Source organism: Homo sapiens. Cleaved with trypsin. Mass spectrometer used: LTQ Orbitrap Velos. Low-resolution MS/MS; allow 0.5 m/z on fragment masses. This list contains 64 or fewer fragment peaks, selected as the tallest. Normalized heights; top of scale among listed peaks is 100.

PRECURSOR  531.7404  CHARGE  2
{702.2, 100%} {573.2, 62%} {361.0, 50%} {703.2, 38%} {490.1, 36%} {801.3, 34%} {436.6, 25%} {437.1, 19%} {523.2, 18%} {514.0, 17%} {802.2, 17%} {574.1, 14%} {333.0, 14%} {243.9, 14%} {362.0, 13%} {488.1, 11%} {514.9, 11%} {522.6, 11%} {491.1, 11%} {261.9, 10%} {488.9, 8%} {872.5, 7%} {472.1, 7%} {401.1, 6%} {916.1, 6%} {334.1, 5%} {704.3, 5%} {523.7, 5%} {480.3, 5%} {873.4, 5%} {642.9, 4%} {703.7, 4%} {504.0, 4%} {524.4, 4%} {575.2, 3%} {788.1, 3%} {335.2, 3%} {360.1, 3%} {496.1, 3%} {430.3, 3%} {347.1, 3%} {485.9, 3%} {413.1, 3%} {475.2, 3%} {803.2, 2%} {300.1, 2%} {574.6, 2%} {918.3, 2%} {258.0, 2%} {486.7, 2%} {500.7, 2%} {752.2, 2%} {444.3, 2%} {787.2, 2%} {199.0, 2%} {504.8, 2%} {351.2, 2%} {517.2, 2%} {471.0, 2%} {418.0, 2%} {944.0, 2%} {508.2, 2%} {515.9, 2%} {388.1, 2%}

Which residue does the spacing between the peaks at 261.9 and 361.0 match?
With a residue mass of 99.1, valine (V) matches the gap of 99.1.

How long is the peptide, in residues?
Residue count: 10.

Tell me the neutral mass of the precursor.
From (m/z − 1.00728) × 2 we get 1061.466 Da.

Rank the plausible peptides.
CSAVEPEAEK
Est. probability: 0.99

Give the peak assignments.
{"b3-H2O": 243.9, "y2-H2O": 258.0, "b3": 261.9, "a4": 333.0, "y3": 347.1, "b4": 361.0, "b4 iso1": 362.0, "y7²⁺": 401.1, "y8²⁺": 436.6, "b5-H2O": 472.1, "y9²⁺": 480.3, "b5": 490.1, "b5 iso1": 491.1, "parent-H2O²⁺": 522.6, "y5": 573.2, "y5 iso1": 574.1, "y6": 702.2, "y6 iso1": 703.2, "b8": 787.2, "y7": 801.3, "y7 iso1": 802.2, "y8": 872.5, "y8 iso1": 873.4, "b9": 916.1}

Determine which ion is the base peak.
m/z 702.2 is labelled y6, which refers to the last 6 residues (EPEAEK), charge 1+.

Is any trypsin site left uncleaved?
Zero.

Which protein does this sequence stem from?
Histidine-rich glycoprotein (HRG, P04196), residues 24 to 33.